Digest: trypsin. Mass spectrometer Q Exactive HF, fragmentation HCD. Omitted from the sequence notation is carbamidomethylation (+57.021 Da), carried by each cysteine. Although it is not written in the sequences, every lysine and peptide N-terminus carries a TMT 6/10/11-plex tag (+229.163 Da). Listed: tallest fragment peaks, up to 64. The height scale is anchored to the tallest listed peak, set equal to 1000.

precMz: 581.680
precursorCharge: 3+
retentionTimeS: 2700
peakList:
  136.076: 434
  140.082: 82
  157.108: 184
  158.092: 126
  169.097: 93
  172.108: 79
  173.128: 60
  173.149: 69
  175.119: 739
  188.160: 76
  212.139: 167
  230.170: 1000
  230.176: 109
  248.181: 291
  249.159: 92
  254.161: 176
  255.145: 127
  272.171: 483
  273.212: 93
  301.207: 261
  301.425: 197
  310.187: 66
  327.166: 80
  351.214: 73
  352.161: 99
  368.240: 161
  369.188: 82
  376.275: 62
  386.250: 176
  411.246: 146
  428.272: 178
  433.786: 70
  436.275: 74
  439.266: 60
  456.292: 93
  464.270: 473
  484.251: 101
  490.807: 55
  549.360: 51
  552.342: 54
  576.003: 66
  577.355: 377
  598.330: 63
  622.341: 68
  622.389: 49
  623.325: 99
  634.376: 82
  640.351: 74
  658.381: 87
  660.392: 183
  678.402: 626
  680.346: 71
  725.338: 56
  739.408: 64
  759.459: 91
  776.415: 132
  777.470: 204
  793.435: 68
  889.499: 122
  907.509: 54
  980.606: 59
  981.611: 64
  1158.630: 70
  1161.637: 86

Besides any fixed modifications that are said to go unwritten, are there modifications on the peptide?
The answer is no.

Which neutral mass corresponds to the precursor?
The m/z less the proton mass (1.00728), all multiplied by 3, is 1742.018 Da.

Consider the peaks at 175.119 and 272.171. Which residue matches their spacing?
Subtraction gives 97.052, which matches the residue mass of proline (P) (97.053).

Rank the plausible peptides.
{"AYLTVLGRPDRPR": "99%"}

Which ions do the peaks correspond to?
{"230.170": "intact tag", "175.119": "y1", "678.402": "b4", "272.171": "y2", "464.270": "b2", "136.076": "immonium Y", "577.355": "b3", "301.207": "b1", "777.470": "b5", "157.108": "y1-H2O", "660.392": "b4-H2O", "428.272": "y3", "254.161": "y2-H2O", "411.246": "y3-NH3", "255.145": "y2-NH3", "158.092": "y1-NH3", "623.325": "y5-NH3", "273.212": "a1", "759.459": "b5-H2O", "658.381": "b10(2+)", "369.188": "RPD internal", "640.351": "y5", "436.275": "a2", "622.341": "y5-H2O", "576.003": "prec-NH3(3+)", "552.342": "b8(2+)", "549.360": "a3"}

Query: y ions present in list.
y1, y2, y3 and y5.

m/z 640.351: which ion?
Assignment for m/z 640.351: y5, i.e. the last 5 residues (PDRPR), charge 1+.

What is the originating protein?
MKIAA0756 protein (Nfasc, Q6ZQ54), residues 693 to 705.